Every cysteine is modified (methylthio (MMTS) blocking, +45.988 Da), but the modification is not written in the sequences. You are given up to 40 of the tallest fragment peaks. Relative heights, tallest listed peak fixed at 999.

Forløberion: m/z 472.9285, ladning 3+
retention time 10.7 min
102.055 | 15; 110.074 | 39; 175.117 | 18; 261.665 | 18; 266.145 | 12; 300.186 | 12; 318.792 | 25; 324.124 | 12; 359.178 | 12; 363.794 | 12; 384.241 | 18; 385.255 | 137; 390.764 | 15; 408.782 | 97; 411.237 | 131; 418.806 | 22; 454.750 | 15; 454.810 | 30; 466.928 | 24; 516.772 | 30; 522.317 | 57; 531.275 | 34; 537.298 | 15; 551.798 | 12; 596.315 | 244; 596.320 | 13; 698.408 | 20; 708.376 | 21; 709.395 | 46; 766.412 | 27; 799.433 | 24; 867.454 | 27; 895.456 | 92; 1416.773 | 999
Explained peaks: {"y1 +R": 175.117, "y3 +PL": 385.255, "y4 +H": 522.317, "y4++": 261.665, "y6 +GE": 708.376, "y7++ +L": 411.237, "b3 +VRQ": 384.241, "b5 +PD": 596.315, "b6 +L": 709.395, "b7 +G": 766.412, "b8 +E": 895.456, "b9++ +H": 516.772, "precursor-H2O+++": 466.928, "precursor": 1416.773, "immonium E": 102.055, "immonium H": 110.074}
Possible identities:
1. VRQPDLGEHPLR - 99%
Monoisotopic mass: 1415.7633 Da; Mass error: +0.2 ppm; Explained intensity: 82%; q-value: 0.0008

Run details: Sample organism: Trypanosoma brucei. Sample conditions: strain: procyclic form; material: cells; genotype: N-terminal BioID2 fusion of TbUnc119 (3HA-BioID2-TbUnc119), cumate-inducible; treatment: proximity biotinylation bait: TbUnc119; extract: streptavidin affinity-purified biotinylated proteins, on-bead trypsin digest. The digestion used trypsin. Instrument | TripleTOF 5600.